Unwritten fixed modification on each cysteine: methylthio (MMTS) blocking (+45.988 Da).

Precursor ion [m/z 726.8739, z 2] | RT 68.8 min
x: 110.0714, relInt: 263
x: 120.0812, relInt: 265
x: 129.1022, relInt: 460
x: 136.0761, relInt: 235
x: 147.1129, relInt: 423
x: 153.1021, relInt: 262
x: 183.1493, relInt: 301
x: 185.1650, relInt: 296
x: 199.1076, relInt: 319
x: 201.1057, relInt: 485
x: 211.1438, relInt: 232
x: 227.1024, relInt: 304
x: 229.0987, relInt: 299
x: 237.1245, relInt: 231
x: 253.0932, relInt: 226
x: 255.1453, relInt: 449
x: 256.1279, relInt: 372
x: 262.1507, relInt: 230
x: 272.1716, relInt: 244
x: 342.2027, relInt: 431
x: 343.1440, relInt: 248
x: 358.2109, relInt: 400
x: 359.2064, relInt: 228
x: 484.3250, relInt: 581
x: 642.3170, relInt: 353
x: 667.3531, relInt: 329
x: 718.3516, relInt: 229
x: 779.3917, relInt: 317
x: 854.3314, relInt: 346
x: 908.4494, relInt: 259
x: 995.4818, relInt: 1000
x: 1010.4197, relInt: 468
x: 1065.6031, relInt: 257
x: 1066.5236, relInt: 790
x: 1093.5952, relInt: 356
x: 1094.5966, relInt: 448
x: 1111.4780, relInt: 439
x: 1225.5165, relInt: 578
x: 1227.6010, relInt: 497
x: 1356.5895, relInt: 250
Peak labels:
779.3917  y6
908.4494  y7
995.4818  y8
1066.5236  y9
256.1279  b3-H2O
718.3516  precursor-NH3^2+
120.0812  immonium F
Interpretation: VSSLASEELQSFR (prob. 0.90)
PTMs: none | Formula: C62H101N17O23 | Theoretical neutral mass: 1451.7256 Da | Precursor error: +5.2 ppm | Share of listed intensity explained: 22% | Bonds covered: 4 of 12 | Source protein: Protein cordon-bleu (Cobl, D3ZUI5) | Location: 1041-1053 | Order not shown by the fragments: V1-L4, E8-R13

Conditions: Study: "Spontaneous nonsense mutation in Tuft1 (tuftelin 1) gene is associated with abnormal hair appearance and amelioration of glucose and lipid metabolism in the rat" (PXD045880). The sample was obtained from Rattus norvegicus. Liver powder solubilised in 1% SDS, reduced with TCEP, alkylated with MMTS, SP4 cleanup, Lys-C/trypsin digestion, C18 desalting; 50 cm C18 nanoLC, 120 min gradient, Orbitrap Exploris 480 DDA with FAIMS (-40/-60 V). Sample details: strain: BXH6 recombinant inbred; material: liver; genotype: wild type. The proteins had been digested by trypsin. Acquisition details: instrument Orbitrap Exploris 480, fragmentation HCD.